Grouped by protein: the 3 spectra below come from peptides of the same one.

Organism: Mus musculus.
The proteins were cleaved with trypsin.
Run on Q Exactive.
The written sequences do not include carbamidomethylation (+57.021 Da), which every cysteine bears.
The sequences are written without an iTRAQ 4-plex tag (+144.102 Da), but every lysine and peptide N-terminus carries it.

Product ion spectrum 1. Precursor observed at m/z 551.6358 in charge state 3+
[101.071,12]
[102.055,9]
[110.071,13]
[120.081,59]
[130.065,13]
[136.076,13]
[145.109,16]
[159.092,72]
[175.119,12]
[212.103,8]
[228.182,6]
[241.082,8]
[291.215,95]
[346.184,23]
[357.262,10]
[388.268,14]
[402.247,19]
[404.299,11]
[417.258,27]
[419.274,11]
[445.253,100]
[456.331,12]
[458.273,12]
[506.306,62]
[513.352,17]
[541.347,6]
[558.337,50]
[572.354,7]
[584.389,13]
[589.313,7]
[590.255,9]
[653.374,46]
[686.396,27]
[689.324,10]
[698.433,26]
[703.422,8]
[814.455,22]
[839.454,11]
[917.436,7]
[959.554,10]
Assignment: SNVIQQWFSQK (very strong, 99%)
Assigned peaks: y1 (291.22), y2 (419.27), y3 (506.31), y4 (653.37), y5 (839.45), b2 (346.18), b3 (445.25), b4 (558.34), b5 (686.40), b6 (814.46), y2-NH3 (402.25), a3 (417.26), imm(Q) (101.07), imm(F) (120.08), imm(W) (159.09), tag ion (145.11)

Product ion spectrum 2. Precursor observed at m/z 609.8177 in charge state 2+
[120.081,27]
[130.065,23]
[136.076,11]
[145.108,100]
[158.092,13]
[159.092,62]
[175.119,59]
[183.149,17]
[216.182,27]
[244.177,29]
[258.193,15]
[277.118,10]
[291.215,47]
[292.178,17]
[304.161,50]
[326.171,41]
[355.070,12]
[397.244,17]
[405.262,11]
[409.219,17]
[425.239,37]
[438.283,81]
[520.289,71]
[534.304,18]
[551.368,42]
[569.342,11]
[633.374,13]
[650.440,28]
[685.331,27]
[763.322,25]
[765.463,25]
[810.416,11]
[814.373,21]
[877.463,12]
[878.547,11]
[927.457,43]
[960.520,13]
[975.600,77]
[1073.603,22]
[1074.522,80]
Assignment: FLEFEFSR (very strong, 99%)
Assigned peaks: y1 (175.12), y3 (409.22), y5 (685.33), y6 (814.37), y7 (927.46), b1 (292.18), b2 (405.26), b3 (534.30), b5 (810.42), y1-NH3 (158.09), imm(F) (120.08), tag ion (145.11)

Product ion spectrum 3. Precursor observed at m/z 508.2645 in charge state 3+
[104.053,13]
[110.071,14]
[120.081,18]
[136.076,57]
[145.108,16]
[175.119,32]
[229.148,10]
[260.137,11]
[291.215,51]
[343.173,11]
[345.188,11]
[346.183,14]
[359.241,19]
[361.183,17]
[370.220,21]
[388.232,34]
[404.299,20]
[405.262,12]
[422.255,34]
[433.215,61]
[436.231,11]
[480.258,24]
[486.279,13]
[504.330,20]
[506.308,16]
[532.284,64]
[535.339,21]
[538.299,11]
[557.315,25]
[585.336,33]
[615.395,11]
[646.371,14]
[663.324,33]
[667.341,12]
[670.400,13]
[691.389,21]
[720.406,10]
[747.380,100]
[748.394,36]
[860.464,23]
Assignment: VGSPFDLMVSGNR (very strong, 99%)
Assigned peaks: y1 (175.12), y3 (346.18), y4 (433.22), y5 (532.28), y6 (663.32), b3 (388.23), b6 (747.38), b7 (860.46), b3-H2O (370.22), imm(M) (104.05), imm(F) (120.08), tag ion (145.11)

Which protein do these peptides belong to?
CD109 antigen (Cd109, Q8R422).

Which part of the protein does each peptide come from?
SNVIQQWFSQK (172-182), VGSPFDLMVSGNR (481-493), FLEFEFSR (1076-1083).

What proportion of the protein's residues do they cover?
Covered: 32 of 1442 residues = 2%.